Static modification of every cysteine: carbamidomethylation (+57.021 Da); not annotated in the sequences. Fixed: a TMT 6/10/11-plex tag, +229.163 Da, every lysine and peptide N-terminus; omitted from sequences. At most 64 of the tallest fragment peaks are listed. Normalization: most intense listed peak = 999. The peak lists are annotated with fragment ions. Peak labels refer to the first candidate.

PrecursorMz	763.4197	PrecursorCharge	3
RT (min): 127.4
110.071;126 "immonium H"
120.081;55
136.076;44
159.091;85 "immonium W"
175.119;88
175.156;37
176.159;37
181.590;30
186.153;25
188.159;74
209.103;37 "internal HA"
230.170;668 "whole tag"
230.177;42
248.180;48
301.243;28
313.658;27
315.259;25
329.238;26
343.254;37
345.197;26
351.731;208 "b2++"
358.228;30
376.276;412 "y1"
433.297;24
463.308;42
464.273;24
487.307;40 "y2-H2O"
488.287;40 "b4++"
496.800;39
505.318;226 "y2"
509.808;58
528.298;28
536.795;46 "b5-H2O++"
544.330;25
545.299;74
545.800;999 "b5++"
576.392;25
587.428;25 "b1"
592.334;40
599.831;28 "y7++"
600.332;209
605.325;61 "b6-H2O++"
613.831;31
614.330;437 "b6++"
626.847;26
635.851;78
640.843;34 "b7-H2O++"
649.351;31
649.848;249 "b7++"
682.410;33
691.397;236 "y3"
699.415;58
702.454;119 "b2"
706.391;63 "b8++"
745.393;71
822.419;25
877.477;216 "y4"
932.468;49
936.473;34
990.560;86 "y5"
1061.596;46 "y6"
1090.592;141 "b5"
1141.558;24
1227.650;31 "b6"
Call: KDWSDHALWWEK
Chance of being right: 99%
Mods: only the fixed ones | Formula: C100[13C]12H161N22[15N]3O26 | Calculated monoisotopic mass: 2287.2358 Da | Precursor mass error: +0.6 ppm | Observed mass: 2287.237 Da

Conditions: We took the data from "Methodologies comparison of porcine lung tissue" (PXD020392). The sample was prepared from Sus scrofa domesticus. Digest: trypsin. How were the spectra acquired? On Orbitrap Fusion Lumos, using HCD.